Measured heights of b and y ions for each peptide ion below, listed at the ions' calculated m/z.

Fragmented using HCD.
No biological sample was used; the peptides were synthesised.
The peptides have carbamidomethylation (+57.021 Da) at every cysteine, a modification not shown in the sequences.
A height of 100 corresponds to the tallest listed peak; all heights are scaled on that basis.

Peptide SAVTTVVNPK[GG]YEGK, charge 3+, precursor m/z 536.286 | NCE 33
147.113 36 y1
159.076 46 b2
204.134 23 y2
258.145 25 b3
333.177 41 y3
418.219 34 y6++
475.241 12 y7++
496.240 23 y4
738.378 13 y5
835.431 100 y6
949.474 62 y7
1048.542 43 y8
1147.611 12 y9

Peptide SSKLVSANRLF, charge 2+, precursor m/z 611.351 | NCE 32
175.071 3 b2
303.166 14 b3
416.250 32 b4
435.271 2 y3
472.270 4 b9++
515.319 10 b5
524.319 16 y9++
549.314 6 y4
567.835 3 y10++
602.351 3 b6
620.352 15 y5
707.383 85 y6
806.452 100 y7
919.536 68 y8
1047.631 3 y9

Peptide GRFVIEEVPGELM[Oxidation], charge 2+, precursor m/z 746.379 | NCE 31
166.053 50 y1
214.130 1 b2
279.137 35 y2
416.222 1 b7++
460.267 2 b4
465.201 2 y4
465.756 1 b8++
562.254 100 y5
573.351 6 b5
607.314 2 b11++
661.323 6 y6
702.393 7 b6
831.436 47 b7
930.504 92 b8
1027.557 1 b9
1084.579 6 b10
1213.621 36 b11
1326.705 14 b12

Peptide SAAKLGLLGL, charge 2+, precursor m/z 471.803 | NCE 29
132.102 41 y1
159.076 40 b2
189.123 100 y2
230.114 5 b3
302.207 13 y3
321.203 2 b7++
358.208 4 b4
377.745 2 b8++
392.768 2 y8++
406.255 2 b9++
471.293 13 b5
528.314 10 b6
585.397 5 y6
641.398 52 b7
713.492 12 y7
754.482 41 b8
784.529 63 y8
811.504 23 b9
855.566 4 y9

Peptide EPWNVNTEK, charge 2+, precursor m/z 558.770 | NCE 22
147.113 14 y1
227.103 2 b2
276.155 9 y2
377.203 22 y3
445.722 61 y7++
491.246 100 y4
494.248 14 y8++
590.314 45 y5
704.357 56 y6
890.437 31 y7

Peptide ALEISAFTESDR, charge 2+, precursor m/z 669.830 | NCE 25
175.119 3 y1
185.128 39 b2
290.146 2 y2
314.171 58 b3
377.178 5 y3
377.672 1 y6++
427.255 11 b4
456.707 2 y8++
506.221 9 y4
513.249 1 y9++
514.287 8 b5
577.770 5 y10++
585.324 4 b6
607.268 26 y5
634.312 3 y11++
732.393 3 b7
754.337 44 y6
825.374 35 y7
912.406 100 y8
1025.490 42 y9
1154.532 31 y10

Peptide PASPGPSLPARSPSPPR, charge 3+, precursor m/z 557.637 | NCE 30
169.097 24 b2
256.129 24 b3
434.243 1 y8++
482.770 8 y9++
539.312 2 y10++
582.828 4 y11++
631.354 19 y12++
659.865 23 y13++
700.370 2 b15++
708.391 100 y14++
751.907 55 y15++
787.426 30 y16++

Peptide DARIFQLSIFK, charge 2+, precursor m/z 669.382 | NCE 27
147.113 21 y1
294.181 53 y2
343.172 3 b3
366.195 2 b6++
407.265 6 y3
422.737 4 b7++
456.257 1 b4
466.253 9 b8++
494.297 9 y4
522.795 1 b9++
576.350 3 y9++
603.325 3 b5
607.381 5 y5
611.869 100 y10++
731.383 8 b6
735.440 2 y6
844.468 9 b7
882.508 4 y7
931.500 18 b8
995.592 3 y8
1044.584 51 b9
1191.652 24 b10

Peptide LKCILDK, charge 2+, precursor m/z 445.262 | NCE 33
147.113 42 y1
242.186 15 b2
262.140 40 y2
375.224 43 y3
388.720 25 y6++
402.217 18 b3
488.308 18 y4
515.301 11 b4
648.339 100 y5
743.412 2 b6
776.433 37 y6

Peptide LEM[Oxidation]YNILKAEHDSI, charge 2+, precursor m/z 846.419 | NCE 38
110.071 56 Imm-H
132.102 7 y1
219.134 8 y2
243.134 100 b2
390.169 58 b3
471.220 79 y4
553.233 7 b4
570.306 8 y10++
600.262 24 y5
667.276 14 b5
671.299 44 y6
780.360 6 b6
799.394 61 y7
912.479 61 y8
1025.563 15 y9
1139.605 17 y10
1302.669 13 y11

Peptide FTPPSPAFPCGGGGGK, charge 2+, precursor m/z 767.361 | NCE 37
147.113 5 y1
204.134 5 y2
249.123 2 b2
261.156 6 y3
318.177 6 y4
345.155 3 y8++
375.199 7 y5
418.690 4 y9++
432.220 14 y6
502.735 21 y11++
546.251 4 y12++
592.251 9 y7
594.777 4 y13++
643.303 44 y14++
689.304 100 y8
836.372 26 y9
907.409 9 y10
1004.462 34 y11
1091.494 13 y12
1188.547 13 y13
1285.599 3 y14